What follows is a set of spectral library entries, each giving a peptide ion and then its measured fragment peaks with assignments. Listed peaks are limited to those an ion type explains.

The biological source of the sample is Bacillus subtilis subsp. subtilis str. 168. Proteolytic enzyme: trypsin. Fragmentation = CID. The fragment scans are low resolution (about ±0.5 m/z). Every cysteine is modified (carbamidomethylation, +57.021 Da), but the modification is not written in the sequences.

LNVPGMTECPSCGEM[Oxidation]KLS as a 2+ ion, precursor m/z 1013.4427
840.5 | 2 (y7) / 841.6 | 8 (y15-H2O 2+) / 842.6 | 2 (b8) / 850.6 | 100 (y15 2+) / 900.1 | 17 (y16 2+)
960.9 | 10 (b17 2+) / 985.5 | 3 (b9-NH3) / 1002.6 | 3 (b9) / 1024.7 | 5 (y9) / 1184.6 | 5 (y10)
1313.7 | 3 (y11) / 1346.9 | 2 (b12) / 1414.7 | 6 (y12) / 1415.7 | 2 (y12 M+1) / 1699.9 | 12 (y15)
1700.9 | 6 (y15 M+1)
Chance of being right: 0.99

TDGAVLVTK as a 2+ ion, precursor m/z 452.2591
189.1 | 6 (a2) / 217.0 | 21 (b2) / 248.1 | 11 (y2) / 345.2 | 10 (b4) / 347.3 | 8 (y3)
426.3 | 12 (b5-H2O) / 443.4 | 100 (parent-H2O 2+) / 460.3 | 21 (y4) / 539.3 | 5 (b6-H2O) / 559.4 | 46 (y5)
630.5 | 7 (y6) / 656.5 | 5 (b7) / 687.5 | 89 (y7) / 688.4 | 11 (y7 M+1) / 802.6 | 5 (y8)
Chance of being right: 0.99

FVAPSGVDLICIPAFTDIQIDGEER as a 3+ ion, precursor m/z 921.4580
490.3 | 17 (y4) / 605.3 | 37 (y5) / 606.3 | 7 (y5 M+1) / 658.3 | 16 (b7) / 662.0 | 8 (y11 2+)
718.4 | 38 (y6) / 736.9 | 16 (y13-H2O 2+) / 746.1 | 100 (y13 2+) / 773.6 | 15 (b8) / 802.7 | 18 (y14 2+)
846.4 | 37 (y7) / 847.3 | 9 (y7 M+1) / 882.6 | 43 (y15 2+) / 886.3 | 32 (b9) / 887.5 | 11 (b9 M+1)
893.8 | 7 (b17-H2O 2+) / 959.6 | 18 (y8) / 981.5 | 9 (b10-H2O) / 999.6 | 39 (b10) / 1000.6 | 20 (b10 M+1)
1053.1 | 7 (y18 2+) / 1074.5 | 23 (y9) / 1075.5 | 8 (y9 M+1) / 1079.8 | 48 (b20 2+) / 1137.2 | 7 (b21 2+)
1141.5 | 9 (b11-H2O) / 1159.7 | 23 (b11) / 1175.6 | 18 (y10) / 1223.0 | 12 (y22 2+) / 1230.6 | 8 (b23 2+)
1259.1 | 8 (y23 2+) / 1272.8 | 79 (b12) / 1273.8 | 39 (b12 M+1) / 1440.7 | 8 (b14) / 1490.9 | 20 (y13)
1491.9 | 13 (y13 M+1) / 1587.8 | 7 (b15)
Chance of being right: 0.99

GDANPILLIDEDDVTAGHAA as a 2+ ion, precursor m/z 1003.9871
355.1 | 4 (y4) / 426.3 | 5 (y5) / 527.3 | 16 (y6) / 550.4 | 4 (b6-H2O) / 551.3 | 10 (b6-NH3)
568.3 | 6 (b6) / 653.5 | 4 (a7) / 664.4 | 21 (b7-NH3) / 665.3 | 6 (b7-NH3 M+1) / 681.3 | 27 (b7)
682.5 | 5 (b7 M+1) / 741.4 | 10 (y8) / 766.6 | 5 (a8) / 777.5 | 15 (b8-NH3) / 794.4 | 40 (b8)
795.5 | 10 (b8 M+1) / 825.6 | 35 (y16 2+) / 856.4 | 9 (y9) / 879.7 | 4 (a9) / 889.7 | 9 (b9-H2O)
890.6 | 16 (b9-NH3) / 891.6 | 5 (b9-NH3 M+1) / 907.5 | 41 (b9) / 908.5 | 18 (b9 M+1) / 985.5 | 25 (y10)
986.5 | 10 (y10 M+1) / 1022.6 | 5 (b10) / 1082.6 | 4 (y11-H2O) / 1100.5 | 100 (y11) / 1101.5 | 51 (y11 M+1)
1213.6 | 69 (y12) / 1214.6 | 49 (y12 M+1) / 1326.7 | 72 (y13) / 1327.7 | 38 (y13 M+1) / 1439.8 | 28 (y14)
1440.8 | 21 (y14 M+1) / 1480.7 | 10 (b14) / 1481.9 | 8 (b14 M+1) / 1650.0 | 15 (y16) / 1651.0 | 8 (y16 M+1)
Chance of being right: 0.99

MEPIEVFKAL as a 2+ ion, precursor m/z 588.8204
203.1 | 3 (y2) / 233.0 | 6 (a2) / 261.0 | 17 (b2) / 331.2 | 4 (y3) / 358.2 | 3 (b3)
443.3 | 2 (a4) / 458.8 | 100 (y8 2+) / 471.2 | 5 (b4) / 478.3 | 7 (y4) / 523.1 | 13 (y9 2+ or b9 2+)
579.9 | 9 (parent-H2O 2+) / 688.5 | 2 (y6-H2O) / 699.4 | 8 (b6) / 706.4 | 11 (y6) / 846.5 | 7 (b7)
916.6 | 59 (y8) / 917.6 | 6 (y8 M+1) / 974.5 | 11 (b8)
Chance of being right: 0.99